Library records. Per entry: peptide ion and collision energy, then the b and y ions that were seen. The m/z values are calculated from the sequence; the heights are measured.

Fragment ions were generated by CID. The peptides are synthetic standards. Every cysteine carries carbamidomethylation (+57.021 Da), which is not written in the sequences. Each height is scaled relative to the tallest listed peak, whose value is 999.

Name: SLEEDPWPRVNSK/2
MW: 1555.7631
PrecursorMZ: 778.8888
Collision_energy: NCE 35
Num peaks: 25
330.166 50 b_3
348.188 20 y_3
447.256 20 y_4
459.209 30 b_4
492.275 210 y_8++
549.788 30 y_9++
574.235 180 b_5
603.357 30 y_5
605.299 40 b_10++
614.309 80 y_10++
671.288 20 b_6
678.831 120 y_11++
700.410 330 y_6
735.373 40 y_12++
857.368 90 b_7
886.489 30 y_7
954.420 10 b_8
983.542 999 y_8
1098.569 80 y_9
1110.521 20 b_9
1209.590 50 b_10
1227.612 30 y_10
1323.633 40 b_11
1356.654 10 y_11
1410.665 20 b_12

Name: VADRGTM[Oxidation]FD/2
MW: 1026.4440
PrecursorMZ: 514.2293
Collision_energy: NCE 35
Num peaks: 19
171.113 60 b_2
281.113 519 y_2
286.140 30 b_3
371.663 80 y_6++
374.176 80 b_7++
428.149 150 y_3
429.177 300 y_7++
442.241 140 b_4
447.711 749 b_8++
464.695 70 y_8++
499.262 270 b_5
529.196 70 y_4
586.218 50 y_5
600.310 150 b_6
742.319 50 y_6
747.345 999 b_7
857.346 430 y_7
894.414 90 b_8
928.383 30 y_8

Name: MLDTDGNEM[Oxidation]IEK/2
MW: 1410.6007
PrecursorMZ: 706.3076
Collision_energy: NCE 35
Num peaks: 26
245.132 144 b_2
276.155 72 y_2
360.159 185 b_3
389.239 103 y_3
390.184 21 y_6++
418.695 62 y_7++
461.206 134 b_4
476.208 82 y_8++
526.732 31 y_9++
536.275 124 y_4
576.233 330 b_5
584.245 93 y_10++
633.255 51 b_6
640.787 185 y_11++
665.317 216 y_5
747.298 31 b_7
779.360 93 y_6
836.382 566 y_7
876.340 51 b_8
951.409 453 y_8
1023.376 72 b_9
1052.456 433 y_9
1136.460 113 b_10
1167.483 999 y_10
1265.502 103 b_11
1280.568 51 y_11

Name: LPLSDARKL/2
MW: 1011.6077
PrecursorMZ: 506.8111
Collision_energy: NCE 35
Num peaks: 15
211.144 80 b_2
260.197 10 y_2
324.228 30 b_3
345.201 20 y_6++
401.743 100 y_7++
411.260 20 b_4
441.264 160 b_8++
450.269 999 y_8++
487.335 110 y_4
526.287 40 b_5
602.362 60 y_5
689.394 220 y_6
753.425 10 b_7
802.478 160 y_7
899.531 30 y_8

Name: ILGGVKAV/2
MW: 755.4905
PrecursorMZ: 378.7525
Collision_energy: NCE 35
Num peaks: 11
227.175 440 b_2
284.197 20 b_3
317.218 20 y_3
320.213 10 b_7++
322.211 20 y_7++
416.287 10 y_4
440.287 20 b_5
473.308 20 y_5
530.330 999 y_6
639.419 30 b_7
643.414 60 y_7